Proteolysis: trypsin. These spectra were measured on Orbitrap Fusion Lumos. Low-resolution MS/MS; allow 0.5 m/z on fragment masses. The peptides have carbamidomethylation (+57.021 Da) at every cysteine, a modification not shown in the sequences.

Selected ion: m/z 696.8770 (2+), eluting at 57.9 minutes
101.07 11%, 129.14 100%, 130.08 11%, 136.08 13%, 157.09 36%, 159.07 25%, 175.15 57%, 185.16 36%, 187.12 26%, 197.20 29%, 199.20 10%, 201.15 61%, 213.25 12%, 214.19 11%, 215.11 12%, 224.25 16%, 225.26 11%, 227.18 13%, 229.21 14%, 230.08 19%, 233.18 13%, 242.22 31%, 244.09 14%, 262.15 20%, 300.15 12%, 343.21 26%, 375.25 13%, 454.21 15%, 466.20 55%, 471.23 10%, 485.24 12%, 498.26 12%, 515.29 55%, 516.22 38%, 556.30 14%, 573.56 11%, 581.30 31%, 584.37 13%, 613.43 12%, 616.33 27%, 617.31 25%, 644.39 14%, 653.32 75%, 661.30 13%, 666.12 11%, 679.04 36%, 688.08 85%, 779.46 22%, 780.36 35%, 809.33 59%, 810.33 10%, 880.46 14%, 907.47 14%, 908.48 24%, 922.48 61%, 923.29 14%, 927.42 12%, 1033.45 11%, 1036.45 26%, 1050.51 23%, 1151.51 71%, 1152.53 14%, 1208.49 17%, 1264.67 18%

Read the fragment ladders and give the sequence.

Precursor at m/z 696.8770 and 2+, hence neutral mass 1391.739 Da.

y ladder (C-terminus first), start = water + proton (19.018):
y1 175.15: +156.13 = R
y3 466.20: +291.05 = a gap that fits C(+57.02) + M, or K/Q + Y (order open)
y4 581.30: +115.10 = D
y6 809.33: +228.03 = a gap that fits D + L/I, or E + V, or M + P, or N + N (order open)
y7 922.48: +113.15 = L/I
y8 1050.51: +128.03 = K/Q
y9 1151.51: +101.00 = T
y10 1264.67: +113.16 = L/I
End of the y ladder to MH+: 128.08 = K/Q

The b ladder begins at 1.007 (a proton) and is read from the N-terminus:
b2 242.22: +241.21 = a gap that fits K/Q + L/I (order open)
b3 343.21: +100.99 = T
b4 471.23: +128.02 = K/Q
b5 584.37: +113.14 = L/I
b 927.42: +343.05 = an unresolved gap
Beyond the last b ion, up to the whole peptide (MH+, less water): 447.32 = an unresolved gap

So far the sequence reads (K/Q)LT(K/Q)L[228.03]D[291.05]R, with masses in place of the unread parts. Leu and Ile weigh the same, so both are written L.

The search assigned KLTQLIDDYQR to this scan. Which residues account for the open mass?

- ID: calculated 228.111, observed 228.03
- YQ: calculated 291.122, observed 291.05
Its calculated mass is 1391.741 Da, and the precursor gives 1391.739.

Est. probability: 0.99
Labelled peaks: a_1+ at 101.07 | Imm-Y at 136.08 | y_1-H2O+ at 157.09 | y_1+ at 175.15 | b_2-H2O+ at 224.25 | b_2+ at 242.22 | b_3+ at 343.21 | b_4-NH3+ at 454.21 | y_3+ at 466.20 | b_4+ at 471.23 | y_4+ at 581.30 | b_5+ at 584.37 | parent-H2O++ at 688.08 | y_6+ at 809.33 | y_6+ 13C at 810.33 | y_7+ at 922.48 | y_7+ 13C at 923.29 | b_8+ at 927.42 | y_8-NH3+ at 1033.45 | y_8+ at 1050.51 | y_9+ at 1151.51 | y_9+ 13C at 1152.53 | y_10+ at 1264.67